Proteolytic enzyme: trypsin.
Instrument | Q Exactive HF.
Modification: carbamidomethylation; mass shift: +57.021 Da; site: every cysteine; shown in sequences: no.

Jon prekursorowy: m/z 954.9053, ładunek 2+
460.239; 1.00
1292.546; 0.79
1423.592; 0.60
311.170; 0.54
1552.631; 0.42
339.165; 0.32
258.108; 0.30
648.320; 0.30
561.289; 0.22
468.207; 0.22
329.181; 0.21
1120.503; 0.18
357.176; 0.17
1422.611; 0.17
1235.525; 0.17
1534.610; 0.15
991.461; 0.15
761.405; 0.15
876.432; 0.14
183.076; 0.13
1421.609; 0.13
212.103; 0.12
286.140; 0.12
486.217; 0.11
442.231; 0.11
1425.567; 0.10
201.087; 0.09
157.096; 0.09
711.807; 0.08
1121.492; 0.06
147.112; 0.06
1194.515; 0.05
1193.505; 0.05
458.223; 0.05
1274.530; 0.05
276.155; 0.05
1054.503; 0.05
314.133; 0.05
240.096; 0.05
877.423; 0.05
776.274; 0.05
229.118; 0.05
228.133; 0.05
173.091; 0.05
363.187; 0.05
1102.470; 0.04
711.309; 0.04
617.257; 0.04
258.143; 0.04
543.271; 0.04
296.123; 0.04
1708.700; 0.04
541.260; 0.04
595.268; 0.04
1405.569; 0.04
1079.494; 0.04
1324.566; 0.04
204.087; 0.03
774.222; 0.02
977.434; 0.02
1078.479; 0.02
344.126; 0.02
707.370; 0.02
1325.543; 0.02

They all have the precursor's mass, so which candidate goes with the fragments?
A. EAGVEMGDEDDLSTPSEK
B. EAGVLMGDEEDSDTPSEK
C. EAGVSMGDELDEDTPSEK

Selected: A, EAGVEMGDEDDLSTPSEK. The b and y ion matches total 20 for A, 10 for B and 10 for C.

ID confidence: 0.99
Marked peaks: 147.112 -> y1 +K; 276.155 -> y2 +E; 363.187 -> y3 +S; 460.239 -> y4 +P; 561.289 -> y5 +T; 648.320 -> y6 +S; 761.405 -> y7 +L; 876.432 -> y8 +D; 991.461 -> y9 +D; 1120.503 -> y10 +E; 1235.525 -> y11 +D; 1292.546 -> y12 +G; 1423.592 -> y13 +M; 1552.631 -> y14 +E; 1708.700 -> y16 +GV; 201.087 -> b2 +EA; 258.108 -> b3 +G; 357.176 -> b4 +V; 486.217 -> b5 +E; 617.257 -> b6 +M; 258.143 -> y2-H2O; 442.231 -> y4-H2O; 543.271 -> y5-H2O; 1274.530 -> y12-H2O; 1405.569 -> y13-H2O; 1534.610 -> y14-H2O; 183.076 -> b2-H2O; 240.096 -> b3-H2O; 339.165 -> b4-H2O; 468.207 -> b5-H2O; 173.091 -> a2; 329.181 -> a4; 458.223 -> a5; 157.096 -> int GV; 228.133 -> int AGV; 229.118 -> int VE; 286.140 -> int GVE; 296.123 -> int PSE-H2O; 314.133 -> int PSE